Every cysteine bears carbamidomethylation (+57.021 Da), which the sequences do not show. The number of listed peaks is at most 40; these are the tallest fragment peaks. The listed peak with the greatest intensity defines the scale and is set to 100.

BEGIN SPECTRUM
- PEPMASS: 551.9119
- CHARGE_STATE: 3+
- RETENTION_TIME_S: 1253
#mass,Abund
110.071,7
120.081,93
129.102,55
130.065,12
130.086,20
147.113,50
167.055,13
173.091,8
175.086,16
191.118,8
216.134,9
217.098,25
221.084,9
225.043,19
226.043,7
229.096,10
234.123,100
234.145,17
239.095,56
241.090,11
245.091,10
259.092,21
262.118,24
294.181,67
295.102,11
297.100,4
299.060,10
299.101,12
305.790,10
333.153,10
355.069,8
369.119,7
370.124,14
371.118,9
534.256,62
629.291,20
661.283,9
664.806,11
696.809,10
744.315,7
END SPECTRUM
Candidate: NFATSNKM[+15.9949]DM[+15.9949]TFSK
Estimated confidence: high, 90%
Modifications: oxidation on M8 and oxidation on M10; Formula: C69H108N18O25S2; Calculated monoisotopic mass: 1652.7174 Da; Explained intensity: 51%; Backbone bonds with an ion: 6 of 13; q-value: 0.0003; Protein: Apolipoprotein B-100 (APOB, P04114); Protein positions: 1580-1593; Protein's organism: Homo sapiens; Measured neutral mass: 1652.714 Da
What each peak is: 120.08 F immonium, 129.10 y_1-H2O, 130.09 y_1-NH3, 147.11 y_1, 173.09 internal AT, 216.13 y_2-H2O, 234.12 a_2, 234.15 y_2, 245.09 b_2-NH3, 262.12 b_2, 333.15 b_3, 629.29 y_5, 661.28 y_11^2, 664.81 y_12-CH4SO^2, 696.81 y_12^2, 744.32 y_6

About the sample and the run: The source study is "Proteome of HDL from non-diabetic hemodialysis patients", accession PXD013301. The sample derives from Homo sapiens. Sample conditions: material: HDL from plasma; clinical group: hemodialysis, non-diabetic. The protease here was trypsin. Spectra were acquired on Q Exactive.